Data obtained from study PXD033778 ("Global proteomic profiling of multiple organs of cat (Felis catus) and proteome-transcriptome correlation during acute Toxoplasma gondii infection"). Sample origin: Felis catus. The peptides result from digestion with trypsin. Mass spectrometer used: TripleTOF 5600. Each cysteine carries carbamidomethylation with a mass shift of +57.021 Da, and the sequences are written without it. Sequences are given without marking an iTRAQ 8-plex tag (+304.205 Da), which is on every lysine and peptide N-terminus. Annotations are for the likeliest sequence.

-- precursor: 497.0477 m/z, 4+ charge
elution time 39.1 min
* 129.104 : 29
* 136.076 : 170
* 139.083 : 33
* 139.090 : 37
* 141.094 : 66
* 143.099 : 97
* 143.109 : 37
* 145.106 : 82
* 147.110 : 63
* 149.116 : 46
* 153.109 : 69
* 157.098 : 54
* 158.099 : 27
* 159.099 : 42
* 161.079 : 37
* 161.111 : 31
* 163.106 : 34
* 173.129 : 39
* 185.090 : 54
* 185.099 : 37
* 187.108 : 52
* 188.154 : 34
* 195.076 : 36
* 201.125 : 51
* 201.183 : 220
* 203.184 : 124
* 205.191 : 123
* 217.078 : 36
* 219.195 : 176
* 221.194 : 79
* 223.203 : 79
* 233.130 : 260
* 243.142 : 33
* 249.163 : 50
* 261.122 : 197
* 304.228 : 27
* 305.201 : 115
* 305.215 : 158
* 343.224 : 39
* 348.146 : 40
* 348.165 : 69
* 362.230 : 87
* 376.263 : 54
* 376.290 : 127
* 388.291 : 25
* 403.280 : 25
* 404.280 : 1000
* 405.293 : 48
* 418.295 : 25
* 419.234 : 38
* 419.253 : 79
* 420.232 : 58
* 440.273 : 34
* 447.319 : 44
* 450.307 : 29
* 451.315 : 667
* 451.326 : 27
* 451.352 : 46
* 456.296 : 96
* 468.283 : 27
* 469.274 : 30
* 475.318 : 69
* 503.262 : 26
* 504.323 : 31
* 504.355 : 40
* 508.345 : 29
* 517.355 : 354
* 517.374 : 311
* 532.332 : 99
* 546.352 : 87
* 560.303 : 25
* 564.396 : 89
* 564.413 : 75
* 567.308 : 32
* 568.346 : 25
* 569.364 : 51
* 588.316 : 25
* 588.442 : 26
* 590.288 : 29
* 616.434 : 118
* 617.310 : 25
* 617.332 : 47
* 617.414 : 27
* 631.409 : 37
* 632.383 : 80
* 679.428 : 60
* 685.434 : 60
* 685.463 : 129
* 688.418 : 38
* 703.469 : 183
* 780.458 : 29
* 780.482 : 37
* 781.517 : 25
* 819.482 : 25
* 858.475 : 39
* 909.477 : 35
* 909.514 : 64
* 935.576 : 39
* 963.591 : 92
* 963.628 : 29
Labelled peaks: 451.32 y1+; 564.40 y2+; 679.43 y3+; 780.48 y4+; 909.51 y5+; 404.28 b1+; 517.37 b2+; 616.43 b3+; 703.47 b4+; 963.59 b6+; 685.46 b4-H2O+; 376.29 a1+; 588.44 a3+; 136.08 imm. Y; 305.22 cleaved tag
Proposed peptide: VIVSPYIETDLK
Confidence in the match: 99%
Other possibilities: -
Modifications: only the fixed ones
Chemical formula: C78[13C]14H153N19[15N]2O26
Precursor mass error: -4.5 ppm
Share of listed intensity explained: 39%
Backbone bonds with an ion: 10 of 11
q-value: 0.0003
Precursor neutral mass: 1984.162 Da
Order not fixed by the main ion series: P5-Y6